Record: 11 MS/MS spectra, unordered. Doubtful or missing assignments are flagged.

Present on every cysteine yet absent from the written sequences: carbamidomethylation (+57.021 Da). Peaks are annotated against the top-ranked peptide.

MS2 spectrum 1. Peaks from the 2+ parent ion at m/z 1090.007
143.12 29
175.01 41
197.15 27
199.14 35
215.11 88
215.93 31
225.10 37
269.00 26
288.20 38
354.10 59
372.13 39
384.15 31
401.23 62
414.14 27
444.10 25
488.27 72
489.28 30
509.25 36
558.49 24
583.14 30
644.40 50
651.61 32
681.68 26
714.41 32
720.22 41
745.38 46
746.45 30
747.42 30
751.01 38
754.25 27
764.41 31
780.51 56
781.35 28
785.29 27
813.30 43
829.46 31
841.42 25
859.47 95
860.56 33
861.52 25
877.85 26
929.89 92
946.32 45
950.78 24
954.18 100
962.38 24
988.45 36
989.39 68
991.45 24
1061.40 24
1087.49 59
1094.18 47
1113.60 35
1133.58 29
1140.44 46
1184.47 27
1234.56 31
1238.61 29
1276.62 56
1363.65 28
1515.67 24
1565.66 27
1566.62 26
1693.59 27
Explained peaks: none
Call: unknown

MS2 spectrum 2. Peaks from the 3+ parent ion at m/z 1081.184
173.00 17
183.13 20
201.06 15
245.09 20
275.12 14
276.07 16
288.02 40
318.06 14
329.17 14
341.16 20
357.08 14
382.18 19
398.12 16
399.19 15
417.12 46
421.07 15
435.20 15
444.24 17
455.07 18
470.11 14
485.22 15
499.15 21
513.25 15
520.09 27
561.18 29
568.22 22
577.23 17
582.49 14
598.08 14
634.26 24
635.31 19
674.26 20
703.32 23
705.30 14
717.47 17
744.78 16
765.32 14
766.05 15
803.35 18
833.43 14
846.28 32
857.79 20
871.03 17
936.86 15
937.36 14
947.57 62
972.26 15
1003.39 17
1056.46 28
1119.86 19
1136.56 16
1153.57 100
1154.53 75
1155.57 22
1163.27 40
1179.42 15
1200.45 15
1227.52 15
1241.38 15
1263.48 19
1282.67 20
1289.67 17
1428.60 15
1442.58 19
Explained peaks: none
Call: unidentified

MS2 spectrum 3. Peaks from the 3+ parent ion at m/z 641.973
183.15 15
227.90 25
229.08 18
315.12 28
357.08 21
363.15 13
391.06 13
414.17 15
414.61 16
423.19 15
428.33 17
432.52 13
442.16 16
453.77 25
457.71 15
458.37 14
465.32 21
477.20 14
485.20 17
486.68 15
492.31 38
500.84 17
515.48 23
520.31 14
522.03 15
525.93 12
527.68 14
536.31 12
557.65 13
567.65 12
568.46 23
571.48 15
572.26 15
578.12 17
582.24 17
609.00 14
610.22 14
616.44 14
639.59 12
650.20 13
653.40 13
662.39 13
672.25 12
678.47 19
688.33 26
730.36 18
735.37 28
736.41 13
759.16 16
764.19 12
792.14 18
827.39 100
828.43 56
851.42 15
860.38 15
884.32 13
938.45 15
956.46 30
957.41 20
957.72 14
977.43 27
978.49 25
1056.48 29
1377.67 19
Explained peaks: 582.24 b9²⁺, 860.38 y8, 884.32 b7-NH3, 1377.67 b11
Call: YSDYMQLYVDVETVAK - very low

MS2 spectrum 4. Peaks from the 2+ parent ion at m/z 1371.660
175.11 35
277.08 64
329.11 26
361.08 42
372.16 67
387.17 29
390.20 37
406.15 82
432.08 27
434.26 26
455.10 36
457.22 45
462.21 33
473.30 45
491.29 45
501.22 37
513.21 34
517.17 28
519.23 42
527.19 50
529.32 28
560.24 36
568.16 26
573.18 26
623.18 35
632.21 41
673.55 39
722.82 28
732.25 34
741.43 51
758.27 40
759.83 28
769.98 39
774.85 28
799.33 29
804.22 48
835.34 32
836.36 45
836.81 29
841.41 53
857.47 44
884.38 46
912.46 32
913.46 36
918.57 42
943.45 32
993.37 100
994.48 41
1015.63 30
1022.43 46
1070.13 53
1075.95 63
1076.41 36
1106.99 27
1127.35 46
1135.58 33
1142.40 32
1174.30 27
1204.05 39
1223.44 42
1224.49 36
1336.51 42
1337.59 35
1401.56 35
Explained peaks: 175.11 y1, 277.08 b2, 406.15 b3, 501.22 b4-H2O, 519.23 b4, 632.21 b5, 918.57 b8, 993.37 y8, 994.48 y8 M+1, 1015.63 b9
Call: FEELLTANPDVIIFM[+15.9949]PCGFDLER - moderate

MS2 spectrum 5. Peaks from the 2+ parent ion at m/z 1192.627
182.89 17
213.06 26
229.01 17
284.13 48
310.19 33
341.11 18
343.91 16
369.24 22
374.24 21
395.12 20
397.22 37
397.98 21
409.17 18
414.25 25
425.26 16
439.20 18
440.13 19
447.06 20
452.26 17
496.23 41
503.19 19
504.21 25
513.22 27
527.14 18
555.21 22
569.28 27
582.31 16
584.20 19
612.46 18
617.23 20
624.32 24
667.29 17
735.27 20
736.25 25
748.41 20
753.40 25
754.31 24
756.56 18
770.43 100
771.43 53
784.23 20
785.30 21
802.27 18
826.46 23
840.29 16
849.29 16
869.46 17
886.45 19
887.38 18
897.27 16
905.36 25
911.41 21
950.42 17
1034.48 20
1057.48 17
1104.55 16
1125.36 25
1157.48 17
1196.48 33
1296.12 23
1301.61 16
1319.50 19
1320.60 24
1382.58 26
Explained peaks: 374.24 y3, 503.19 b4-NH3, 617.23 b5-NH3, 753.40 y7-NH3, 770.43 y7, 771.43 y7 M+1, 802.27 b7-NH3, 869.46 y8, 1057.48 b10-NH3, 1157.48 b11-H2O
Call: QFEDNQGIAATLNLVPEGINLK - low

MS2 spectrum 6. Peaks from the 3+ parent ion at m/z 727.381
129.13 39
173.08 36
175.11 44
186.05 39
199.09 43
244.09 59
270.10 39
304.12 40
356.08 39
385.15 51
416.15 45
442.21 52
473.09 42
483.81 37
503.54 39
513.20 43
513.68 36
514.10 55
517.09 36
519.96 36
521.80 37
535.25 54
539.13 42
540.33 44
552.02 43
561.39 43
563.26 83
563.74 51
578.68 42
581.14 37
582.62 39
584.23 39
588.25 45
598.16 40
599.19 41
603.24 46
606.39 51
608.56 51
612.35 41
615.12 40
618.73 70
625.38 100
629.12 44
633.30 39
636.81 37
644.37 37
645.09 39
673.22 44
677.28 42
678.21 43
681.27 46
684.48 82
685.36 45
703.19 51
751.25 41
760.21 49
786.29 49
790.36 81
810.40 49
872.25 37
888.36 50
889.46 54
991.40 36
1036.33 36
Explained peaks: none
Call: no peptide assigned

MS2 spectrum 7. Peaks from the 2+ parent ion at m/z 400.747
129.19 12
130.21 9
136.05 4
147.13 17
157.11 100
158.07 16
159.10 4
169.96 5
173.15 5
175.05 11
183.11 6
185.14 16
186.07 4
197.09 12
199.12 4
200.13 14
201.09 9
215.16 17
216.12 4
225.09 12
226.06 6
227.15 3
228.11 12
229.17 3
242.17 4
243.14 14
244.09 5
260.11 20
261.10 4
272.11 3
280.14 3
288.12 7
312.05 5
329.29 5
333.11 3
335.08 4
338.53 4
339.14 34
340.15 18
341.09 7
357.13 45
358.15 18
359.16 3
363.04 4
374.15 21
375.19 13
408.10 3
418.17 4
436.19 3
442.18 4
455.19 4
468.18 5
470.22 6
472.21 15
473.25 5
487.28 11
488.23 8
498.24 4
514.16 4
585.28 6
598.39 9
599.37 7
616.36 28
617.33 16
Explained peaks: 147.13 y1, 157.11 a2, 185.14 b2, 242.17 y2-H2O, 243.14 y2-NH3, 260.11 y2, 374.15 y3, 487.28 y4, 616.36 y5
Call: AIEINIK - high
Elemental formula: C36H65N9O11
Theoretical neutral mass: 799.4804 Da
Bonds covered: 5 of 6

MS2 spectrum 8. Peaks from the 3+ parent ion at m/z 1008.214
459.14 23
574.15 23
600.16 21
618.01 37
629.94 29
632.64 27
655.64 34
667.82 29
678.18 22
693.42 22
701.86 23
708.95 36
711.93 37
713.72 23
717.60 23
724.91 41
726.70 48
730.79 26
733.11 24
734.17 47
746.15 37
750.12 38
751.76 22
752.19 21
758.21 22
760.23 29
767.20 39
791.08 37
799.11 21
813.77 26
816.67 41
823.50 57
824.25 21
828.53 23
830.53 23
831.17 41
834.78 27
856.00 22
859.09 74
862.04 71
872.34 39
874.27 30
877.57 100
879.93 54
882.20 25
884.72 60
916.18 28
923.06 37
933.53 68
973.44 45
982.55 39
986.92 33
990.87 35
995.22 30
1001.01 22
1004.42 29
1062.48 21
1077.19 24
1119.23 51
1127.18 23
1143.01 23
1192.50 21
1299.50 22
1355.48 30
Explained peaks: none
Call: unassigned

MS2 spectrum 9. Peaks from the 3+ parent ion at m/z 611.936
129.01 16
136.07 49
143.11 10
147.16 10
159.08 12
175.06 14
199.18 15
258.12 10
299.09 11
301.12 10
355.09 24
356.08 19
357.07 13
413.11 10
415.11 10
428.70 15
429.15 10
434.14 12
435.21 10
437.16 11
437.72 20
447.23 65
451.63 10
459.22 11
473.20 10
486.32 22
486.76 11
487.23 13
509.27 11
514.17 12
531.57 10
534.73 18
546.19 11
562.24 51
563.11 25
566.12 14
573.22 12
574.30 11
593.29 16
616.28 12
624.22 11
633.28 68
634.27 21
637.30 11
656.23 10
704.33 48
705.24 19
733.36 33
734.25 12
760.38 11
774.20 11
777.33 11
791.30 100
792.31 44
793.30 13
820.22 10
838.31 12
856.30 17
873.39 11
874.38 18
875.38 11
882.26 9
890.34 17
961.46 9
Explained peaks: none
Call: not identified

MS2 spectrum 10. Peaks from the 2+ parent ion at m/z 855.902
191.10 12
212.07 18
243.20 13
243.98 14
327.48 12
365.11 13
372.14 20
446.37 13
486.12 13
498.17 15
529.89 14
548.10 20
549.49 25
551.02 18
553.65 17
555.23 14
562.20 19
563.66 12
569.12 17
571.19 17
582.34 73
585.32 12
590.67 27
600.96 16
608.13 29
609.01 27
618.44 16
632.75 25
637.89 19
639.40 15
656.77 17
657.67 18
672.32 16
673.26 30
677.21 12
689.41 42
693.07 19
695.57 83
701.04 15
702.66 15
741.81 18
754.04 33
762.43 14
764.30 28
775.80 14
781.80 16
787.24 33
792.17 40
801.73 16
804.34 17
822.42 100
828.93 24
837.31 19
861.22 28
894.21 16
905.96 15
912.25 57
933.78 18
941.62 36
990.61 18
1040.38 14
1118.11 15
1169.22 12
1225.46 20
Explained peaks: 243.20 b2, 372.14 b3, 486.12 b4, 555.23 b5-H2O, 673.26 y5, 861.22 y7, 1225.46 y10
Call: IEENSNYSTQEIQR - very low

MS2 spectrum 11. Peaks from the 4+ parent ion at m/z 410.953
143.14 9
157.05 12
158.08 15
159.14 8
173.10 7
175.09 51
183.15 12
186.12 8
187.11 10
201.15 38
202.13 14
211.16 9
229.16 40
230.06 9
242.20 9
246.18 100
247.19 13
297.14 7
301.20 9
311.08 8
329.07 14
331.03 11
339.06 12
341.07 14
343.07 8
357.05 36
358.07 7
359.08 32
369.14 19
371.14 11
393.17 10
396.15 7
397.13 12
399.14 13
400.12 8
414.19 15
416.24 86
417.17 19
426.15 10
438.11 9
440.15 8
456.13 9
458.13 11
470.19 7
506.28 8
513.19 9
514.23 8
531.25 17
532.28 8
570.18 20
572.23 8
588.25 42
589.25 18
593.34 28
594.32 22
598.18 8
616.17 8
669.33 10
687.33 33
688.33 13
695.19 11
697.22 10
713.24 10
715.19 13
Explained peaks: none
Call: unknown

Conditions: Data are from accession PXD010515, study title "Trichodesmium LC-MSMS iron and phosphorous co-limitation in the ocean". The sample analysed here came from Trichodesmium erythraeum IMS101. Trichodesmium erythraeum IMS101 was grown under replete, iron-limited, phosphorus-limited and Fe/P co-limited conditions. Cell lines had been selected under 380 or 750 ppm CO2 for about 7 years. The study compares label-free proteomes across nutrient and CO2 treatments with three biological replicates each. enzyme=trypsin. Acquisition instrument: Orbitrap Fusion. The fragment scans are low resolution (about ±0.5 m/z).